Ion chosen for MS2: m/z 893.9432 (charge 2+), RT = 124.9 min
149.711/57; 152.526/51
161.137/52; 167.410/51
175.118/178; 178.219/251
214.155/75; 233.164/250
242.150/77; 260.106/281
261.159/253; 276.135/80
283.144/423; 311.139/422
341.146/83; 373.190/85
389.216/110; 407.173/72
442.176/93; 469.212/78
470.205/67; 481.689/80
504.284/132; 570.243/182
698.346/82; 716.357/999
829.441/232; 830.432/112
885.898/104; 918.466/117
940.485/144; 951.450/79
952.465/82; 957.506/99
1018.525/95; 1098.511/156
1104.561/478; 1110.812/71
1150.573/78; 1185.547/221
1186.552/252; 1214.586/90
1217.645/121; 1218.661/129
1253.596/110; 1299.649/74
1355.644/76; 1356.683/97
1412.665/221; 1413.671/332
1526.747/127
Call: FYMQIFQLPNEQTK
Posterior probability: 99%
Chemical formula: C83H123N19O23S; Monoisotopic mass: 1785.8760 Da; Error: -2.3 ppm; Explained intensity: 56%; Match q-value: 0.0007; Protein match: 1-phosphatidylinositol 3-phosphate 5-kinase (PIKFYVE, Q9Y2I7); Location: 810-823; Species: Homo sapiens; Measured neutral mass: 1785.872 Da; Residues whose order the peaks leave open: F1-Y2, P9-K14
Ion assignments:
716.357  y6
829.441  y7
957.506  y8
1104.561  y9
1217.645  y10
311.139  b2
442.176  b3
570.243  b4
698.346  y6-18
940.485  y8-17
1150.573  b9-18
283.144  a2
214.155  internal QI-28
233.164  internal IF-28
242.150  internal QI
260.106  internal MQ
261.159  internal IF
276.135  internal FQ
341.146  internal PNE
373.190  internal MQI
389.216  internal QIF

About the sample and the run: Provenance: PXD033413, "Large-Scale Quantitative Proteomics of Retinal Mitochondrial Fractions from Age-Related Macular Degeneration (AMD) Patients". Sample from Homo sapiens. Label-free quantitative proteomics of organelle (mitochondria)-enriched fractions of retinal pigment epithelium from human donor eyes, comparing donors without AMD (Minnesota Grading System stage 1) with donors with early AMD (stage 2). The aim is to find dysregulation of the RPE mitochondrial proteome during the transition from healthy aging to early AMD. Recorded for this sample: material: retinal pigment epithelium, organelle-enriched fraction; clinical group: early AMD (Minnesota Grading System stage 2). Proteins were digested with trypsin. The experiment used Orbitrap Fusion Lumos as its mass spectrometer.